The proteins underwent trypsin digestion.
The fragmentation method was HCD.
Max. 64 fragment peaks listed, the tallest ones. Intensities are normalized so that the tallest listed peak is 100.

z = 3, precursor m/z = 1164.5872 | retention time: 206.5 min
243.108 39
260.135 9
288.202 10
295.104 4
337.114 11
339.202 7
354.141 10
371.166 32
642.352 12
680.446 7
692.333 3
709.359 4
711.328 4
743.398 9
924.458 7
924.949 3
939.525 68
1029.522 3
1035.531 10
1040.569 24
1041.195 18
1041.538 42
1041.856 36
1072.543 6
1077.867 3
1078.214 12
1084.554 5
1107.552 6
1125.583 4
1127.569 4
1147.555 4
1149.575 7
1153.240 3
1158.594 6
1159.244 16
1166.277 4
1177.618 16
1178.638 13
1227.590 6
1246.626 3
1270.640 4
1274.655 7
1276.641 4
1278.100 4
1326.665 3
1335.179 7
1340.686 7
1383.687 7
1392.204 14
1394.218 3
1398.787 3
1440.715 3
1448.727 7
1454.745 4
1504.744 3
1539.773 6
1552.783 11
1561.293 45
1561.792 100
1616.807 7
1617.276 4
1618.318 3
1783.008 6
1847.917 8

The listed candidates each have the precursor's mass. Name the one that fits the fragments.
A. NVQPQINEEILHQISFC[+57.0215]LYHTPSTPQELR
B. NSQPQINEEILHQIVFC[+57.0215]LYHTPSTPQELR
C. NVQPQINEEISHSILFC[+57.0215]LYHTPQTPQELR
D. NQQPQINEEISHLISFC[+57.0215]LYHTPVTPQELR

NQQPQINEEISHLISFC[+57.0215]LYHTPVTPQELR, candidate D. b and y ions that find a matching peak: 4 for A, 5 for B, 3 for C and 18 for D.

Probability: 0.99
Peak annotations: y26++ 13C = 1561.79; y8 = 939.53; y26++ = 1561.29; y26+++ 13C = 1041.54; b2 = 243.11; b3 = 371.17; y9 = 1040.57; y26+++ = 1041.20; y10 = 1177.62; y23++ = 1392.20; y5 = 642.35; y26-NH3++ = 1552.78; b3-NH3 = 354.14; y2 = 288.20; y6 = 743.40; y15 = 1847.92; y19++ = 1149.58; PQI internal = 339.20; y24++ = 1448.73; y15++ = 924.46; y11 = 1340.69; y22++ = 1335.18; y23-NH3++ = 1383.69; y27-NH3++ = 1616.81; p-H2O+++ = 1158.59; y21++ = 1270.64; PQINEE internal = 711.33; b6 = 709.36; y22-NH3++ = 1326.67; b6-NH3 = 692.33